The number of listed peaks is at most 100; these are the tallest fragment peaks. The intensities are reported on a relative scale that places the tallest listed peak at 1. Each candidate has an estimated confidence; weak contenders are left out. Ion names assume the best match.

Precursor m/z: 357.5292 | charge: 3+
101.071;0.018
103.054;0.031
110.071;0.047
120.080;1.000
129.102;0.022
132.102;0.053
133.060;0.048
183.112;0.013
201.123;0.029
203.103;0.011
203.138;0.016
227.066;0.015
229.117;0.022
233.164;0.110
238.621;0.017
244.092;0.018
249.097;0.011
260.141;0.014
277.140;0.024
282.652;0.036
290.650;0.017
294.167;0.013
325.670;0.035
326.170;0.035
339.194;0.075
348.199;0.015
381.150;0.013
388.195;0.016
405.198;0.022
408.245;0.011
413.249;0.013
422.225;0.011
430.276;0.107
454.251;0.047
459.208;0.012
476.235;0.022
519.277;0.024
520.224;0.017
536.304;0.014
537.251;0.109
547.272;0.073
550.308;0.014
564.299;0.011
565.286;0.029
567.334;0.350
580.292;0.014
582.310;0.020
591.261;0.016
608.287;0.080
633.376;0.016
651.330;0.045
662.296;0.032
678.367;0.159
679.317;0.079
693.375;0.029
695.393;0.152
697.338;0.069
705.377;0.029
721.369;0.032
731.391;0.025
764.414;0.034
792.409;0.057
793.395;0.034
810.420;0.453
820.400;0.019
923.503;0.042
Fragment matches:
132.102,y1 +L
203.138,y2 +A
430.276,y4 +RA
567.334,y5 +H
695.393,y6 +Q
348.199,y6++
810.420,y7 +D
923.503,y8 +I
413.249,y4-NH3
550.308,y5-NH3
678.367,y6-NH3
792.409,y7-H2O
793.395,y7-NH3
233.164,a2
201.123,int ID-CO
229.117,int ID
244.092,int DQ
294.167,int HR
381.150,int DQH
422.225,int QHR
537.251,int DQHR
101.071,Imm-Q
110.071,Imm-H
120.080,Imm-F
Top hit: FIDQHRAAL
Conf.: 0.99
Other candidates: n/a
Modifications: none; Explained intensity: 70%; Protein match: Apoptosis-associated speck-like protein containing a CARD (PYCARD, Q9ULZ3); Residues: 114-122; Observed mass: 1069.566 Da; Order not shown by the fragments: R6-A7

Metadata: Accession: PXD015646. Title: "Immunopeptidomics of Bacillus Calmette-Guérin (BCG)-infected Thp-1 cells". The sample: organism: Homo sapiens infected with Mycobacterium bovis BCG; strain: THP-1; material: macrophage-like cells (PMA-differentiated); treatment: infection with BCG-GFP; extract: HLA class I-bound peptides (W6/32 immunoprecipitation); fraction: pooled even HPLC fractions. The peptides were not produced by a protease digestion step. These spectra were measured on Orbitrap Fusion Lumos.